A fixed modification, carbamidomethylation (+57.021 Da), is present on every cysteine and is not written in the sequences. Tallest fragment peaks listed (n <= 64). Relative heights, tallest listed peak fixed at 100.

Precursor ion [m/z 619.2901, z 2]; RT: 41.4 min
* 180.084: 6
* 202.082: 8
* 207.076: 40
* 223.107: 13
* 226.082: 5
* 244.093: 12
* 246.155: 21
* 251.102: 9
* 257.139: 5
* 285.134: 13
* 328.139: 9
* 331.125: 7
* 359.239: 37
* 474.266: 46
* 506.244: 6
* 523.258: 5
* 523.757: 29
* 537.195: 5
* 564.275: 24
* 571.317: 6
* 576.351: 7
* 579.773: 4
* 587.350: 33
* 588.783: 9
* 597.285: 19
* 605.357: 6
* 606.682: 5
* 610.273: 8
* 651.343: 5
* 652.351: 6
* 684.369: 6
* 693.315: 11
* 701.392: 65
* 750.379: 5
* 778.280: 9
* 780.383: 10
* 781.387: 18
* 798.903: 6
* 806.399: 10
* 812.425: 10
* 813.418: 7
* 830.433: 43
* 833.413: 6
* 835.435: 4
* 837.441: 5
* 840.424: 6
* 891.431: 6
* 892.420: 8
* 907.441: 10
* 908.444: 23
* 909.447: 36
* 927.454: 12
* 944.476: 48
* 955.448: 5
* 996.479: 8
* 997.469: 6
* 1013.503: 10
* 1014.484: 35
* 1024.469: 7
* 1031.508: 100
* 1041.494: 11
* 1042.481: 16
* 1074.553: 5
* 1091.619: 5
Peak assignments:
246.155  y2
359.239  y3
474.266  y4
587.350  y5
701.392  y6
830.433  y7
944.476  y8
1031.508  y9
207.076  b1
537.195  b4
684.369  y6-17
812.425  y7-18
927.454  y8-17
1013.503  y9-18
1014.484  y9-17
202.082  int(SN)
226.082  int(NE-18)
244.093  int(NE)
331.125  int(SNE)
Match: [Carbamyl]-YSNENLDLAR 0.99
Calculated monoisotopic mass: 1236.5735 Da
Matched intensity: 55%
Cleavages seen: 8 of 9
Taxon: Homo sapiens
Observed mass: 1236.566 Da
Stretches of unproven order: A9-R10

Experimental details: The sample was sourced from Homo sapiens. Digestion: trypsin. Fragmentation | HCD.